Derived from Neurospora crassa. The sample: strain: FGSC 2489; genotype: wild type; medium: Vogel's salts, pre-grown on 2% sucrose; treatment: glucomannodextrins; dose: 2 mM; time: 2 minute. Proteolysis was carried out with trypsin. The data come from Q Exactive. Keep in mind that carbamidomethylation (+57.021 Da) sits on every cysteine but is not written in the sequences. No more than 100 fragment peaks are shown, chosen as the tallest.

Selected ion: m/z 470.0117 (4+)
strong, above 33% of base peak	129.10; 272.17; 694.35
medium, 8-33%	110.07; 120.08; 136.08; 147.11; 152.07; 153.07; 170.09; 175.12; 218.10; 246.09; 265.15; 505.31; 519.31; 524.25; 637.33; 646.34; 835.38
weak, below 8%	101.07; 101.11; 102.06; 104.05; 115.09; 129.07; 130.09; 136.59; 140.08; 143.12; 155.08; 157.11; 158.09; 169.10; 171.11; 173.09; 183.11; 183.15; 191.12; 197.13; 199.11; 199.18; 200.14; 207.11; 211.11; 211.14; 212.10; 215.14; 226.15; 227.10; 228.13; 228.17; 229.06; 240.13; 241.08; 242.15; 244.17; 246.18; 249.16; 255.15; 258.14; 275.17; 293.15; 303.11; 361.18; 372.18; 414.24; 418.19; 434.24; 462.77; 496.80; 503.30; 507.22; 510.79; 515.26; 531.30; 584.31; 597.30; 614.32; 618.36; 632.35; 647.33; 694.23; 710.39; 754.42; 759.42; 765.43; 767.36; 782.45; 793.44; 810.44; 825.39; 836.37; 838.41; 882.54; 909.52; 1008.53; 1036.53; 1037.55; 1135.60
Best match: KVSVQERPIPEVQDPR, 99%
Modified residues: none; Molecular formula: C81H137N25O26; Precursor error: +0.6 ppm; Cleavages seen: 8 of 15; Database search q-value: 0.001; Observed mass: 1876.018 Da
Peak identities: 272.17 -> y2, 175.12 -> y1, 519.31 -> b9++, 515.26 -> y4, 632.35 -> b11++, 101.07 -> Imm-Q, 810.44 -> b7-NH3, 158.09 -> y1-NH3, 211.14 -> b2-NH3, 255.15 -> y2-NH3, 597.30 -> y5-NH3, 228.17 -> b2, 462.77 -> b8++, 414.24 -> b7++, 101.11 -> a1, 102.06 -> Imm-E, 136.59 -> y2++, 157.11 -> y1-H2O, 510.79 -> b9-NH3++, 614.32 -> y5